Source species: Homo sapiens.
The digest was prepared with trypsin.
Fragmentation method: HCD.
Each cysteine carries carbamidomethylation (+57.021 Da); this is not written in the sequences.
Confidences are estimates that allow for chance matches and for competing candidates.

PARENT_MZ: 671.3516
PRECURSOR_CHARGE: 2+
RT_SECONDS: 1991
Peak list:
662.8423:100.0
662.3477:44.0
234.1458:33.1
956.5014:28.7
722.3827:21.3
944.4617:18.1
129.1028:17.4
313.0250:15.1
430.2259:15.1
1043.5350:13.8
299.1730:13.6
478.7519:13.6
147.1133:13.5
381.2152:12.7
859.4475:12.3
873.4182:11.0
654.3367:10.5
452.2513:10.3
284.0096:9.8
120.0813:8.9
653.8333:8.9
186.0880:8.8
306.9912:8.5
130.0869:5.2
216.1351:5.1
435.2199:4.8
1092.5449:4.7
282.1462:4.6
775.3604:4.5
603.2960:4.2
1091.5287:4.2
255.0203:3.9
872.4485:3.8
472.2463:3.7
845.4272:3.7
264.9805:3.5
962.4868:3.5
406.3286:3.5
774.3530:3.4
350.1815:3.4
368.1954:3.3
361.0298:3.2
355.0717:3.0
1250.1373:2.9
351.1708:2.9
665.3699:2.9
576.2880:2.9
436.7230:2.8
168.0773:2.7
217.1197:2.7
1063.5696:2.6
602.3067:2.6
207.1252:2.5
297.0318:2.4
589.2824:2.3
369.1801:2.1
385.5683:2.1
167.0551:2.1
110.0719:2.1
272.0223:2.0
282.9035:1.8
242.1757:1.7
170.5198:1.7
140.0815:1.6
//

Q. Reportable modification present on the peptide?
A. No, there is none to report.

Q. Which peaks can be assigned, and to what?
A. p-NH3++ 662.84, p-H2O++ 662.35, y2 234.15, y9 956.50, y7 722.38, b10-NH3 944.46, y1-H2O 129.10, y8++ 430.23, y10 1043.54, b3 299.17, y9++ 478.75, y1 147.11, y3 381.22, y8 859.45, b9-NH3 873.42, y4 452.25, immonium F 120.08, b2 186.09, y1-NH3 130.09, y2-H2O 216.14, y4-NH3 435.22, b3-NH3 282.15, b6-NH3 603.30, b11-NH3 1091.53, b9-H2O 872.45, b10-H2O++ 472.25, b8-NH3 774.35, b4-H2O 368.20, y6 665.37, int PHGNVA 576.29, b9-H2O++ 436.72, b2-H2O 168.08, y2-NH3 217.12, b6-H2O 602.31, b4-NH3 369.18, immonium H 110.07

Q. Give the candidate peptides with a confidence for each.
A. QGLSPHGNVAFSK
Certainty: 99%
Runners-up: none close

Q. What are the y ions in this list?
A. y1, y2, y3, y4, y6, y7, y8, y9 and y10.

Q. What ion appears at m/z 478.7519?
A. m/z 478.7519 is identified as y9++, representing the last 9 residues (PHGNVAFSK), charge 2+.